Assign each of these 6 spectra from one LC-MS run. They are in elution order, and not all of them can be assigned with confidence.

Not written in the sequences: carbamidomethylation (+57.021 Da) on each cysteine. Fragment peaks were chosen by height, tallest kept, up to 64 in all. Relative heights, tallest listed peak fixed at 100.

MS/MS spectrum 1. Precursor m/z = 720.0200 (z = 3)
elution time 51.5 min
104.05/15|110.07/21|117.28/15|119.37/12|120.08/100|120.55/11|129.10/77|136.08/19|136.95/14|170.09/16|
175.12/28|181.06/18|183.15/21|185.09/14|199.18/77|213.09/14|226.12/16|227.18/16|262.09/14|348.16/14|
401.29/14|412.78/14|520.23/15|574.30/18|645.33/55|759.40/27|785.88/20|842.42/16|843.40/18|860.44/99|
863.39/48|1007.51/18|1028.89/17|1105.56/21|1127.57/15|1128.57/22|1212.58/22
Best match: GTQDKTTMVTSFTNEDLLR as its M+1 isotope
ID confidence: 90%
Ion assignments:
ion	m/z
M immonium	104.05
F immonium	120.08
y1	175.12
y3	401.29
y6	759.40
y7	860.44
b8	863.39
y8	1007.51

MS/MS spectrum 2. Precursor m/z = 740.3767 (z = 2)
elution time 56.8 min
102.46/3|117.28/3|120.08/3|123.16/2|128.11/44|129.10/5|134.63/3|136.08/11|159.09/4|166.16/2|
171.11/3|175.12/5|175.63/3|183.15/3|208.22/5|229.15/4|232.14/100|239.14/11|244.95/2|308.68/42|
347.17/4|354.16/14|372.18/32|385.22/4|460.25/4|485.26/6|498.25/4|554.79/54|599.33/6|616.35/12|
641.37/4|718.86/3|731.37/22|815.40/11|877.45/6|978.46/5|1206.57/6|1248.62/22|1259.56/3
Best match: (ac)-ITDLYTDLRDGR
ID confidence: 85%
Ion assignments:
ion	m/z
a1	128.11
Y immonium	136.08
y1	175.12
a2	229.15
y2	232.14
b2-18	239.14
y3	347.17
b3-18	354.16
b3	372.18
int. DLR	385.22
b4	485.26
y8(2+)	498.25
y9(2+)	554.79
y5-17	599.33
y5	616.35
y6	731.37
y7-17	815.40
y8-17	978.46
y10-17	1206.57
b10	1248.62

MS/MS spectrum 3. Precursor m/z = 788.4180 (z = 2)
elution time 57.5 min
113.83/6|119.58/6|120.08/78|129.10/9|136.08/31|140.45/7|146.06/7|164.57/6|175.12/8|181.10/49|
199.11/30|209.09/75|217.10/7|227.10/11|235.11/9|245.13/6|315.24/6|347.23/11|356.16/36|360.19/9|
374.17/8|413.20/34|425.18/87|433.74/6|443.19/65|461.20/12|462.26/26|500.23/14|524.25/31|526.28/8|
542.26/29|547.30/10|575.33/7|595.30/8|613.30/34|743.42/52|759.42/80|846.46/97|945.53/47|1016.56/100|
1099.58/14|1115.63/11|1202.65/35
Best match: (ac)-SPFSVAVSPSLDLSK
ID confidence: 90%
Ion assignments:
ion	m/z
F immonium	120.08
y1-18	129.10
a2	199.11
b2-18	209.09
int. FS-18	217.10
b2	227.10
int. FS	235.11
int. PF	245.13
y3	347.23
b3-18	356.16
b3	374.17
int. PSLD	413.20
b4-18	443.19
b4	461.20
y4	462.26
int. PSLDL	526.28
b5-18	542.26
y5	575.33
b6-18	613.30
y7	759.42
y8	846.46
y9	945.53
y10	1016.56
y11	1115.63

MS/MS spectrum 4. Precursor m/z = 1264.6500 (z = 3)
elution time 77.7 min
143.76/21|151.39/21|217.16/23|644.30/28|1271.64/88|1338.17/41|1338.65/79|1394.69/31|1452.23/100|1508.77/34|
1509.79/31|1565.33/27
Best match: LGSAADFLLDISETDLSSLTASIKAPSGRDEPCLLK as its M+1 isotope
ID confidence: 60%
Ion assignments:
ion	m/z
b7-18	644.30
y11	1271.64
y25(2+)	1338.17
y27(2+)	1452.23
y28(2+)	1508.77
y29(2+)	1565.33

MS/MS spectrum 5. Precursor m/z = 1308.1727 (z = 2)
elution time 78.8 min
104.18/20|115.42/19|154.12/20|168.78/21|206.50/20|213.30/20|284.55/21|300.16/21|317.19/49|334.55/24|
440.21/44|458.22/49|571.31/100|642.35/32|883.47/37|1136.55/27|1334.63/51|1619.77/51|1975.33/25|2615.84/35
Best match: (ac)-AVSSAIAQLLGEVAQGNENYAGIAAR
ID confidence: 40%
Ion assignments:
ion	m/z
b3	300.16
y3	317.19
b5-18	440.21
b5	458.22
b6	571.31
b7	642.35
b9	883.47
y13	1334.63
y16	1619.77

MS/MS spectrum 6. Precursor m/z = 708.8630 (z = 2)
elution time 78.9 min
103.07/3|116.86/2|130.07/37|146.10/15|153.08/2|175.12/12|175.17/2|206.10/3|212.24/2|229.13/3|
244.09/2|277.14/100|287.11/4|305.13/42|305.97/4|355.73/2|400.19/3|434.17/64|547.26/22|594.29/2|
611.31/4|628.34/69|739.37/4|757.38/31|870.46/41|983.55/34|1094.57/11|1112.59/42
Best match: (+26)-FMELLEPLNER
ID confidence: 80%
Ion assignments:
ion	m/z
a1	146.10
y1	175.12
int. NE	244.09
a2	277.14
b2	305.13
y3-18	400.19
b3	434.17
b4	547.26
y5-17	611.31
y5	628.34
y6-18	739.37
y6	757.38
y7	870.46
y8	983.55
y9-18	1094.57
y9	1112.59

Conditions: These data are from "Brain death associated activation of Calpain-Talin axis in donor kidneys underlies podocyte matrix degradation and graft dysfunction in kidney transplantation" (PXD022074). Sample organism: Homo sapiens. Conditions of this sample: run type: fraction series; material: kidney cortex biopsy, pooled; fraction: gel slice 04. The proteins had been digested by trypsin. Run on Q Exactive HF.